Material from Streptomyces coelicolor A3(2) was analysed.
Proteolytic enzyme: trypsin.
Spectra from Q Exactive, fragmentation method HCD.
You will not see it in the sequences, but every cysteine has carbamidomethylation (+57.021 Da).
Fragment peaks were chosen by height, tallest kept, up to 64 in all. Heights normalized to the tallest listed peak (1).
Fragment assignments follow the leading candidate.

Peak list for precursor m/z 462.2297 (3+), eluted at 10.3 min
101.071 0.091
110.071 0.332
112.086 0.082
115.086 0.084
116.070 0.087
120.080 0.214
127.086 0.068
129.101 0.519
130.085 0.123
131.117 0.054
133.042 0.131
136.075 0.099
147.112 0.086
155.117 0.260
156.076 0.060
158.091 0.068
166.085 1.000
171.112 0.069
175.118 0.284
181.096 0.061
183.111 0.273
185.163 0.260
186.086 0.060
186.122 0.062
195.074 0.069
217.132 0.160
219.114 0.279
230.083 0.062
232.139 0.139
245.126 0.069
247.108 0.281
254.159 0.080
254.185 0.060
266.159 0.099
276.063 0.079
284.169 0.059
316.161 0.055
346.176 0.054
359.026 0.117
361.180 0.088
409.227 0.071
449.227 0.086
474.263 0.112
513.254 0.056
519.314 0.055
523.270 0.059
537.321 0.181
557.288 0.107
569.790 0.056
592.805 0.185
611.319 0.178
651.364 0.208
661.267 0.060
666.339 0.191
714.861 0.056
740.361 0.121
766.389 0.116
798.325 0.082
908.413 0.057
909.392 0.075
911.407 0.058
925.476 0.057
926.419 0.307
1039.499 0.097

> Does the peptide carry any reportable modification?
Yes. Modification(s): oxidation on M2.

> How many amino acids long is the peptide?
It has 11 residues.

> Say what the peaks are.
y1 at 147.112 | y2 at 284.169 | y4 at 537.321 | y5 at 651.364 | y6 at 766.389 | y7 at 926.419 | y8 at 1039.499 | y9++ at 569.790 | b2 at 247.108 | b3 at 346.176 | y1-H2O at 129.101 | y1-NH3 at 130.085 | y2-H2O at 266.159 | y4-H2O at 519.314 | y7-H2O at 908.413 | y7-NH3 at 909.392 | b2-CH4SO at 183.111 | a2 at 219.114 | H immonium at 110.071 | R-NH3 immonium at 112.086 | C(cam) immonium at 133.042

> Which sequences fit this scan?
#1 VM[+15.9949]VICDNPRHK 0.99